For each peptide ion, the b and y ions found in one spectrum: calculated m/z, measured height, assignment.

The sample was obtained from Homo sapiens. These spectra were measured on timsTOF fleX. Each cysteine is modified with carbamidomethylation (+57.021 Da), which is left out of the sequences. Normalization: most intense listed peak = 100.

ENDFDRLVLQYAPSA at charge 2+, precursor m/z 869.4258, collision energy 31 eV
1464.7118|30 (b12),1393.6747|19 (b11),1232.6633|29 (y11),1230.6113|37 (b10),1102.5527|37 (b9),
989.4687|47 (b8),961.5353|50 (y9),890.4003|8 (b7),848.4512|19 (y8),777.3162|81 (b6),
749.3828|55 (y7),636.2988|76 (y6),508.2402|48 (y5),506.1881|37 (b4),345.1768|96 (y4),
274.1397|100 (y3)

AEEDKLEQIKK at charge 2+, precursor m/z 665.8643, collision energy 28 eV
1056.5208|83 (b9),1001.5990|40 (y8),686.3356|34 (b6),645.3930|54 (y5),445.1565|100 (b4)

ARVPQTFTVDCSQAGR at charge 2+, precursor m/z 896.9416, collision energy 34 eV
1275.6150|37 (b11),1115.5844|67 (b10),901.4890|23 (b8),800.4413|100 (b7),793.3257|69 (y7),
678.2988|72 (y6)

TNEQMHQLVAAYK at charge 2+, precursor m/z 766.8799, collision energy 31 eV
1386.6471|30 (b12),1317.6620|25 (y11),1223.5837|43 (b11),1188.6194|40 (y10),1152.5466|52 (b10),
1081.5095|47 (b9),1060.5608|33 (y9),982.4411|60 (b8),929.5203|23 (y8),869.3571|55 (b7),
792.4614|49 (y7),741.2985|77 (b6),664.4028|52 (y6),604.2396|34 (b5),551.3188|100 (y5),
473.1991|31 (b4),452.2504|94 (y4),381.2133|92 (y3),345.1405|32 (b3),310.1761|64 (y2),
216.0979|44 (b2)

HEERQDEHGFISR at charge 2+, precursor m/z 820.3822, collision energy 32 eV
845.4265|68 (y7),795.3380|31 (b6),716.3839|13 (y6),552.2525|100 (b4),267.1088|97 (b2)

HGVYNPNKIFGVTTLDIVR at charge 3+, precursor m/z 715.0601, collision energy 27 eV
1120.6361|33 (y10),1003.5571|34 (y18^2),985.0307|31 (b18^2),973.5677|36 (y9),925.5121|25 (y16^2),
916.5462|7 (y8),817.4778|33 (y7),782.3580|29 (b7),716.4301|24 (y6),668.3151|22 (b6),
617.3637|43 (y11^2),585.8063|100 (b10^2),571.2623|23 (b5),512.2722|33 (b9^2),502.2984|33 (y4),
457.2194|37 (b4),387.2714|57 (y3)